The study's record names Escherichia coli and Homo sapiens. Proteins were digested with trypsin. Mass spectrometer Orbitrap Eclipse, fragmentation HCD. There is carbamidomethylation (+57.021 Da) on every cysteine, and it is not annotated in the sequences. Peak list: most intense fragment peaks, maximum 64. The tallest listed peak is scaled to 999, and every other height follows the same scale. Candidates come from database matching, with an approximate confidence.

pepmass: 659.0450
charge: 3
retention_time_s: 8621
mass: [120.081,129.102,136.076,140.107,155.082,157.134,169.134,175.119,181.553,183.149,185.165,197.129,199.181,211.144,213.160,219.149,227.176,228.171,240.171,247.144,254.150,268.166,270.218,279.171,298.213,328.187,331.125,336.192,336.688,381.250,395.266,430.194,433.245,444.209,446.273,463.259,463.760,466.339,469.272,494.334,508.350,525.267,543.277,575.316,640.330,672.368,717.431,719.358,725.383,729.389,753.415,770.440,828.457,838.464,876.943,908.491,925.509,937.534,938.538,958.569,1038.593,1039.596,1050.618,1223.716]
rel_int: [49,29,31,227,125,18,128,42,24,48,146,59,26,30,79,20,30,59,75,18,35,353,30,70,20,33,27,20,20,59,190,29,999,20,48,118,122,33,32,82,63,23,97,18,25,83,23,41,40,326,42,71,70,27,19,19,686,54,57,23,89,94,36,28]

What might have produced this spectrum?
1) VLDSGAPIK[+56.0262]IPVGPETLGR: highly likely, 90%

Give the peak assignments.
{"175.119": "y_1", "185.165": "a_2", "213.160": "b_2", "254.150": "int. PVG", "328.187": "b_3", "331.125": "int. DSGA", "336.688": "y_6^2", "395.266": "int. PIK[+56.0262]", "446.273": "y_4", "463.259": "y_9^2", "463.760": "y_9^2 isotope", "469.272": "b_9^2", "494.334": "int. K[+56.0262]IPV", "508.350": "int. PIK[+56.0262]I", "525.267": "b_6-H2O", "543.277": "b_6", "575.316": "y_5", "640.330": "b_7", "672.368": "y_6", "729.389": "y_7", "753.415": "b_8", "828.457": "y_8", "908.491": "y_9-NH3", "925.509": "y_9", "937.534": "b_9", "938.538": "y_18^2", "1038.593": "y_10", "1039.596": "y_10 isotope", "1050.618": "b_10"}

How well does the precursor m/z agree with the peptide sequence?
Using the theoretical m/z of 659.0456, one obtains an error of -0.9 ppm.